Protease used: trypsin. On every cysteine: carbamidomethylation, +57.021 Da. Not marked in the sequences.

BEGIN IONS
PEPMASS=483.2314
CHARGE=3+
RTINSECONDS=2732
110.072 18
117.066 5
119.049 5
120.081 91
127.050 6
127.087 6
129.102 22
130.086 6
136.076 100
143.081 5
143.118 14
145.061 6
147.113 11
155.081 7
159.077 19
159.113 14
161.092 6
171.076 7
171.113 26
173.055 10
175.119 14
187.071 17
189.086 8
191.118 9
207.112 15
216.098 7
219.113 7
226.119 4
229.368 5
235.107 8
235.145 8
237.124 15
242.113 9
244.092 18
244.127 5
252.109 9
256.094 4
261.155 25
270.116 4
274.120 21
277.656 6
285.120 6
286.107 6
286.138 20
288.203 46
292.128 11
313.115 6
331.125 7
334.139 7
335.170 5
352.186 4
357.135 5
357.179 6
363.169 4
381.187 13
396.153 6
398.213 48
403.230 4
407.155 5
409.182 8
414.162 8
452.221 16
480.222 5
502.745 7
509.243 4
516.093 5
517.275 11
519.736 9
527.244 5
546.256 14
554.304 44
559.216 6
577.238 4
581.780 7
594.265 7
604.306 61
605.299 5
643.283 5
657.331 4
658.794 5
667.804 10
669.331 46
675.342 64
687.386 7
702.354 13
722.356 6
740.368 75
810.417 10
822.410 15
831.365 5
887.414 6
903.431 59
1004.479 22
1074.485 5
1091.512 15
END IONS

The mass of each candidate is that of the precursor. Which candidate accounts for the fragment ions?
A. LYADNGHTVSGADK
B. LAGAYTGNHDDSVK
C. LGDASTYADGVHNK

(C)

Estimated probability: 0.99
Identified fragments: imm. H 110.072 | y1-18 129.102 | y1-17 130.086 | imm. Y 136.076 | a2 143.118 | y1 147.113 | internal-AS 159.077 | internal-ST-28 161.092 | internal-ST-18 171.076 | b2 171.113 | internal-GD 173.055 | internal-DA 187.071 | internal-ST 189.086 | internal-YA-28 207.112 | internal-YA 235.107 | internal-GDA 244.092 | y2-17 244.127 | internal-HN 252.109 | y2 261.155 | y5(2+) 277.656 | b3 286.138 | internal-GDAS 331.125 | y6(2+) 335.170 | b4 357.179 | y3-17 381.187 | y3 398.213 | internal-YADG 407.155 | internal-DGVH 409.182 | y8(2+) 452.221 | y9(2+) 502.745 | b6-18 527.244 | y10(2+) 546.256 | y5 554.304 | y11(2+) 581.780 | b12(2+) 594.265 | y13-18(2+) 658.794 | y13(2+) 667.804 | y6 669.331 | y7-18 722.356 | y7 740.368 | y8 903.431 | y9 1004.479 | y10-17 1074.485 | y10 1091.512
Apparently also in the isolation window: GSFASNDIR/2 at m/z 483.73, with b2 145.061 | y1 175.119 | y2 288.203 | b3 292.128 | y3 403.230 | y4 517.275 | y5 604.306 | y6 675.342 | y7 822.410